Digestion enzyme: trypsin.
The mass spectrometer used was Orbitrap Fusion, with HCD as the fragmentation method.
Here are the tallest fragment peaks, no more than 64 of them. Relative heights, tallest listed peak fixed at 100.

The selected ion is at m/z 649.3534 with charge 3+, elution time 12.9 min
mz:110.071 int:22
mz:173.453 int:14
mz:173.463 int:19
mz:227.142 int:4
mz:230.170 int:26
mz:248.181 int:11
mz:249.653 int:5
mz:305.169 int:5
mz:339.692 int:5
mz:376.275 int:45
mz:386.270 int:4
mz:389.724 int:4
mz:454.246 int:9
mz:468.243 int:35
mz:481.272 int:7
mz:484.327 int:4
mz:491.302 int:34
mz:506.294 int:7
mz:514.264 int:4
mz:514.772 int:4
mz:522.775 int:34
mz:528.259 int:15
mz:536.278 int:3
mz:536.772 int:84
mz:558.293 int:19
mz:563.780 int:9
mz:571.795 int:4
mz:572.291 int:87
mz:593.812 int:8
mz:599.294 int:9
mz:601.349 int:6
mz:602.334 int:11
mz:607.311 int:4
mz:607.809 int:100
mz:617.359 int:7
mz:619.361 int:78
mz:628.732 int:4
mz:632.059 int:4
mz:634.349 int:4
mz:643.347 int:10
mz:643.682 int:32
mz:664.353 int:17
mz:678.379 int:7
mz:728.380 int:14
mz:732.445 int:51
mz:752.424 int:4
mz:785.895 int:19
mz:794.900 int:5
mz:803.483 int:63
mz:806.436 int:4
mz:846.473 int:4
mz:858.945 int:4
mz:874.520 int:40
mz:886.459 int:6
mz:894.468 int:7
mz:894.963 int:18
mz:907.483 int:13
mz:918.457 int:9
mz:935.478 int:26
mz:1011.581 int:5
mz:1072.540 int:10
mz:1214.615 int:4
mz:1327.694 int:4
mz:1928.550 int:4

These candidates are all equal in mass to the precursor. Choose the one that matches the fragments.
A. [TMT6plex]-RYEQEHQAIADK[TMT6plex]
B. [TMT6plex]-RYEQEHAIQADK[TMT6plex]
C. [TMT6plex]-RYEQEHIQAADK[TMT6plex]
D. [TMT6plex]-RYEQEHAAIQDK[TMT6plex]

D, [TMT6plex]-RYEQEHAAIQDK[TMT6plex]. Count of matched b and y ions: 15 for A, 17 for B, 15 for C and 23 for D.

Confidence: confident
Peak assignments:
- y1, 376.28
- y2, 491.30
- y3, 619.36
- y4, 732.45
- y5, 803.48
- y6, 874.52
- y7, 1011.58
- y7^2, 506.29
- b1, 386.27
- b3, 678.38
- b3^2, 339.69
- b4, 806.44
- b5, 935.48
- b5^2, 468.24
- b6, 1072.54
- b6^2, 536.77
- b7^2, 572.29
- b8, 1214.62
- b8^2, 607.81
- b9, 1327.69
- b9^2, 664.35
- b10^2, 728.38
- b11^2, 785.90
- y3-18, 601.35
- y3-17, 602.33
- b5-17, 918.46
- b6-17^2, 528.26
- b7-17^2, 563.78
- b8-17^2, 599.29
- a5, 907.48
- prec-18^3, 643.35
- prec-17^3, 643.68
- H immonium, 110.07
- tag ion, 230.17